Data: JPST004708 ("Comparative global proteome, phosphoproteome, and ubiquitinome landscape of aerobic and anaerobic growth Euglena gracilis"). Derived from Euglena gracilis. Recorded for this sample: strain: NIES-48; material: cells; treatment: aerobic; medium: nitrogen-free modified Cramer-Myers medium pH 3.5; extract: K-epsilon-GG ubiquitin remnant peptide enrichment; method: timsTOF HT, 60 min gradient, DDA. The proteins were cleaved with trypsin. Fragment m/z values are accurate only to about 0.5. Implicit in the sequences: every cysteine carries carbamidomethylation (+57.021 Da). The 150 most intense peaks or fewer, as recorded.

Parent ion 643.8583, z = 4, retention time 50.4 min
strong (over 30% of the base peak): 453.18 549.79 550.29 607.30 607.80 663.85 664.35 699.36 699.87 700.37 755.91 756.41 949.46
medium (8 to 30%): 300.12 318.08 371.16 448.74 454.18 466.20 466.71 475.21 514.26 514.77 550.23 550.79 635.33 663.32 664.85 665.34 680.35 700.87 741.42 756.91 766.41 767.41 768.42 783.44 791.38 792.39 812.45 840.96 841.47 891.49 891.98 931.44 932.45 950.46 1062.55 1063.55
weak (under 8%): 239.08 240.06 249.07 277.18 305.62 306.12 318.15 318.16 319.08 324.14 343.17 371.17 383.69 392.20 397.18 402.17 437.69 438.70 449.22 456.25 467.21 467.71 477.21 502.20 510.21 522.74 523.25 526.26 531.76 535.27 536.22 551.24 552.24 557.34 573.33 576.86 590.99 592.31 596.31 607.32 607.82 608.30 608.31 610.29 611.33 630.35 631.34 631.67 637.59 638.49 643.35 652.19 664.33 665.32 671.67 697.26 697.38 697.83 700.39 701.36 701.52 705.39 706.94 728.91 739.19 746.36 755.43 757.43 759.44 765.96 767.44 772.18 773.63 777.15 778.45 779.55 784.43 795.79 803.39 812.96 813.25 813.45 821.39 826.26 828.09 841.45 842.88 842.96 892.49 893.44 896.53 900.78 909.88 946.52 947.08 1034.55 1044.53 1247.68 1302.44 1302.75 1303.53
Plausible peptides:
1. SVHEPLQTGLIAIDAMIPIGRGQR: 99%
Theoretical neutral mass: 2571.3955 Da | Matched intensity: 48% | Backbone bonds with an ion: 16 of 23 | Measured neutral mass: 2571.404 Da
Ion assignments:
* 306.12 = b3-H2O
* 324.14 = b3
* 448.74 = y8++
* 453.18 = b4
* 454.18 = b4 M+1
* 475.21 = b9++
* 514.26 = y9++
* 549.79 = y10++
* 550.29 = b5
* 573.33 = y5
* 607.30 = y11++
* 635.33 = a6
* 663.32 = b6
* 663.85 = y12++
* 680.35 = b13++
* 699.36 = y13++
* 756.41 = y14++
* 766.41 = y7-NH3
* 767.41 = y7-NH3 M+1
* 783.44 = y7
* 784.43 = y7 M+1
* 791.38 = b7
* 792.39 = b7 M+1
* 812.45 = y15++
* 840.96 = y16++
* 891.49 = y17++
* 896.53 = y8
* 931.44 = b9-H2O
* 932.45 = b9-NH3
* 949.46 = b9
* 950.46 = b9 M+1
* 1044.53 = b10-H2O
* 1062.55 = b10
* 1063.55 = b10 M+1